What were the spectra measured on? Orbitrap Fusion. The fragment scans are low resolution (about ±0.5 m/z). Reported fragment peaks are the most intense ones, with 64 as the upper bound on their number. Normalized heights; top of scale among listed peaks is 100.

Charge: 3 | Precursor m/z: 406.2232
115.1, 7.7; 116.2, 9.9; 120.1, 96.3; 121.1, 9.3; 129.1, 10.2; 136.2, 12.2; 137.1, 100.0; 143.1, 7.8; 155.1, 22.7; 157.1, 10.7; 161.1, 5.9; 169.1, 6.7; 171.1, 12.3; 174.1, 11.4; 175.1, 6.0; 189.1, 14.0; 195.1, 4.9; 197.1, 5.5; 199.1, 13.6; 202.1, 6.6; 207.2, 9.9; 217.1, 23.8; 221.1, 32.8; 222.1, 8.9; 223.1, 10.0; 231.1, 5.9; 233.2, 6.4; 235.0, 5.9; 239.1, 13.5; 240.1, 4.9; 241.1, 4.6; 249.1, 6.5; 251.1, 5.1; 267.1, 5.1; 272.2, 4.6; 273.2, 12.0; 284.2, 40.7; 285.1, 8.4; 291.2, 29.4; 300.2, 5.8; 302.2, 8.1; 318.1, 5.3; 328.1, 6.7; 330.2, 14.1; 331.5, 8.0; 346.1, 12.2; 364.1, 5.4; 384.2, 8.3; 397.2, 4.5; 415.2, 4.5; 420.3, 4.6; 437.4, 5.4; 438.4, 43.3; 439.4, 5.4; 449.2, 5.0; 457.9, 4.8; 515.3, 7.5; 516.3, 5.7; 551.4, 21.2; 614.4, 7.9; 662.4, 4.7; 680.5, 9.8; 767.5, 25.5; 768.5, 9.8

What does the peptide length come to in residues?
10 residues.

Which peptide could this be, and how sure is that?
NSTFSEIFK(+8)K(+8) (99%)

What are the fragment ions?
mz,ion
120.1,Imm-F
137.1,y1-H2O
155.1,y1
174.1,a2
202.1,b2
273.2,y2-H2O
291.2,y2
384.2,y6²⁺
420.3,y3-H2O
438.4,y3
439.4,y3 iso1
457.9,y7²⁺
551.4,y4
662.4,y5-H2O
680.5,y5
767.5,y6
768.5,y6 iso1

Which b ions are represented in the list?
b2.